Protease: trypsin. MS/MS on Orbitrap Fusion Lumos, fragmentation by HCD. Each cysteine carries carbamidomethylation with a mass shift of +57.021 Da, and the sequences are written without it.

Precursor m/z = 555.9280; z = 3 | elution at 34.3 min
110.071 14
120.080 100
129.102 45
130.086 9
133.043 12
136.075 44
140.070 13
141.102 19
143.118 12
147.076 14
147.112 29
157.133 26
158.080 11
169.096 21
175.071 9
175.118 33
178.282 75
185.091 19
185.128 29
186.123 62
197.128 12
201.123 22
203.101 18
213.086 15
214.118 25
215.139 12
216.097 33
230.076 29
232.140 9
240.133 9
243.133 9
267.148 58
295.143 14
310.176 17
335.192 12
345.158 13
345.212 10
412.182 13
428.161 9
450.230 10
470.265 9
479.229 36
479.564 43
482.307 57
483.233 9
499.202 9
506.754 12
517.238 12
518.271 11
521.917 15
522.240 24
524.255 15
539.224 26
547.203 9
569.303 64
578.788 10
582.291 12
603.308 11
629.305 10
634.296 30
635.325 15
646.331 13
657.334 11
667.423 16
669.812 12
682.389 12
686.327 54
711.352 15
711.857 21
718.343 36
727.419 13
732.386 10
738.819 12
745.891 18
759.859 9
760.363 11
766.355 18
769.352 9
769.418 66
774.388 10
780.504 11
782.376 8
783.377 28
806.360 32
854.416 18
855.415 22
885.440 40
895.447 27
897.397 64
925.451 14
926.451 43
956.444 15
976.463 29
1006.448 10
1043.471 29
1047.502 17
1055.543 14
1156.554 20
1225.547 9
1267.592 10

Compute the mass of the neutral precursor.
1664.762 Da = 3 × (m/z − 1.00728).

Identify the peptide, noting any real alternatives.
ETPAGYAGLCQAHYK
Chance of being right: 99%

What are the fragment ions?
imm(H) 110.07, y(1)-18 129.10, y(1)-17 130.09, imm(C(cam)) 133.04, imm(Y) 136.08, y(2)-17^2+ 147.08, y(1) 147.11, a(2) 203.10, b(2)-18 213.09, y(2) 310.18, y(13)^3+ 479.23, y(13)^3+ M+1 479.56, y(4) 518.27, y(9)^2+ 524.26, y(5)-17 629.31, y(11)^2+ 634.30, y(5) 646.33, y(12)^2+ 669.81, y(13)^2+ 718.34, y(14)-18^2+ 759.86, y(14)-18^2+ M+1 760.36, y(6) 806.36, y(8) 976.46, y(9) 1047.50, y(11) 1267.59